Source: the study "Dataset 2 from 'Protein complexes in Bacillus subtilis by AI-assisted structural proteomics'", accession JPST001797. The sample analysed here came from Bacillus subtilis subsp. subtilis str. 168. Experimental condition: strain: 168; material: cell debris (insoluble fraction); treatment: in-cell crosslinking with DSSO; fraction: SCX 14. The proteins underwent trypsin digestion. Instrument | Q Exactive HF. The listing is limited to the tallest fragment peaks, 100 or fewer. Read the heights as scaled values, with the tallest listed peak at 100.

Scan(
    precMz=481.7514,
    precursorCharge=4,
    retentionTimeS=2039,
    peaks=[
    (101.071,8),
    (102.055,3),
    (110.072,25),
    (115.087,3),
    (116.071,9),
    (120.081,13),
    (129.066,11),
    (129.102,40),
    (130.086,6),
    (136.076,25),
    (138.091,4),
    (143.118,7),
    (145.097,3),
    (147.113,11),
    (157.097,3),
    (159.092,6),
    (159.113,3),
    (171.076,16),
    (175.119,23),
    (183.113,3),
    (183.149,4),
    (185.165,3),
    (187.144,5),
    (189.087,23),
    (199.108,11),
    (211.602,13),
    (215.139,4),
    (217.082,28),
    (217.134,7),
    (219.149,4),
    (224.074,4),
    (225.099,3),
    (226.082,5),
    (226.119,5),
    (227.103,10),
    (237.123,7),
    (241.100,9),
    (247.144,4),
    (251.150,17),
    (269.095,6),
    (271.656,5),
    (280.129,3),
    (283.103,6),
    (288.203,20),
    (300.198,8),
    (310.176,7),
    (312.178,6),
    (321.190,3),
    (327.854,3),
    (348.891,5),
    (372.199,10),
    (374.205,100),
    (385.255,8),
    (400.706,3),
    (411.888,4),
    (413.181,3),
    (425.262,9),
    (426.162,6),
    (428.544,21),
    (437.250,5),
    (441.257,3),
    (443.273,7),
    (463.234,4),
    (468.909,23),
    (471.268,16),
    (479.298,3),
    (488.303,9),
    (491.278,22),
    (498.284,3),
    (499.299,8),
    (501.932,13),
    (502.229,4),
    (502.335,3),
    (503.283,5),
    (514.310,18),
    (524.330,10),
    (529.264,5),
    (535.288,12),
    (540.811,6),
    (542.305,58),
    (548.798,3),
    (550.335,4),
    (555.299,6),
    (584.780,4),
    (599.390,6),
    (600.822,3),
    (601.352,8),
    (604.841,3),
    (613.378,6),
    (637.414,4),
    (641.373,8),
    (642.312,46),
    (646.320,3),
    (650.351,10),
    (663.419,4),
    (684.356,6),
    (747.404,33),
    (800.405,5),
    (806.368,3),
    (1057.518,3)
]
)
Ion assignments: y1 +K 147.113, y2 +Y 310.176, y4 +PQ 535.288, y6 +HQ 800.405, y6++ 400.706, y8 +WA 1057.518, y8++ 529.264, y10++ +PE 642.312, y10+++ 428.544, b4 372.199, b5 +V 471.268, b6 +A 542.305, b6++ 271.656, b7 +V 641.373, b7++ 321.190, y1-H2O 129.102, y1-NH3 130.086, y5-NH3 646.320, y9-H2O++ 584.780, a5 443.273, a6 514.310, a7 613.378, internal PEW 413.181, Q immonium 101.071, E immonium 102.055, H immonium 110.072, Y immonium 136.076, W immonium 159.092
Leading candidate: RTGGVAVPEWAHQPQYK [confident]
Mods: none; Calculated mass: 1922.9751 Da; Matched intensity: 36%; Cleavages seen: 9 of 16; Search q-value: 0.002; Protein match: Lactate utilization protein C (lutC, O32259); Measured neutral mass: 1922.976 Da; Residues whose order the peaks leave open: R1-G4, P8-E9, W10-A11, H12-Q13, P14-Q15